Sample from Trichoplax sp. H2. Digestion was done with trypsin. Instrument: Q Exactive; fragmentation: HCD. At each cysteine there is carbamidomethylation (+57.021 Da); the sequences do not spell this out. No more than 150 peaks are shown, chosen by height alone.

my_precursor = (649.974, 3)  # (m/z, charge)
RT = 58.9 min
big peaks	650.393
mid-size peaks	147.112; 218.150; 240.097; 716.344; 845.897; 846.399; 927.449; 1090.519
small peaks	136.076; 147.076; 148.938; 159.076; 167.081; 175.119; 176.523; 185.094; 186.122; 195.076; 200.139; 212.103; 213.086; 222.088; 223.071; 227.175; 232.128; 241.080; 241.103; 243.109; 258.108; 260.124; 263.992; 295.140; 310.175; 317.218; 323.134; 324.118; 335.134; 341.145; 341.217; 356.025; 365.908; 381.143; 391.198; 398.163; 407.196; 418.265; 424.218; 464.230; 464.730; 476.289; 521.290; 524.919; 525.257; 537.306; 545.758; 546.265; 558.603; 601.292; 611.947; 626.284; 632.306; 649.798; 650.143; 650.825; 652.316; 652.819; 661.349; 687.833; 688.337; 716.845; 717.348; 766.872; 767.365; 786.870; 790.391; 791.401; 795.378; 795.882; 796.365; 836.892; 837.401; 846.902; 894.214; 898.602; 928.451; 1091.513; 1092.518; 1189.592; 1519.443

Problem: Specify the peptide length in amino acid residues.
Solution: The peptide is 18 residues long.

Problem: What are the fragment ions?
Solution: 147.112: y(1) | 218.150: y(2) | 317.218: y(3) | 418.265: y(4) | 661.349: y(6) | 790.391: y(7) | 927.449: y(8) | 464.230: y(8)++ | 1090.519: y(9) | 545.758: y(9)++ | 1189.592: y(10) | 652.316: y(11)++ | 687.833: y(12)++ | 716.344: y(13)++ | 766.872: y(14)++ | 795.378: y(15)++ | 845.897: y(16)++ | 258.108: b(2) | 200.139: y(2)-H2O | 786.870: y(15)-NH3++ | 836.892: y(16)-H2O++ | 240.097: b(2)-H2O | 241.080: b(2)-NH3 | 341.145: b(3)-H2O | 398.163: b(4)-H2O | 159.076: int TG | 243.109: int GAN | 260.124: int TGT | 136.076: Imm-Y | 241.103: b(2)-H2O iso1 | 464.730: y(8)++ iso1 | 652.819: y(11)++ iso1 | 688.337: y(12)++ iso1 | 716.845: y(13)++ iso1 | 717.348: y(13)++ iso2 | 791.401: y(7) iso1 | 795.882: y(15)++ iso1 | 837.401: y(16)-H2O++ iso1 | 846.399: y(16)++ iso1 | 846.902: y(16)++ iso2 | 928.451: y(8) iso1

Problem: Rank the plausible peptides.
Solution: EQTGTGANVYHENETVAK
Certainty: almost certain, 99%

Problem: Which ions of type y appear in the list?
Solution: y1, y2, y3, y4, y6, y7, y8, y9, y10, y11, y12, y13, y14, y15 and y16.

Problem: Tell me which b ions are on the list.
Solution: b2.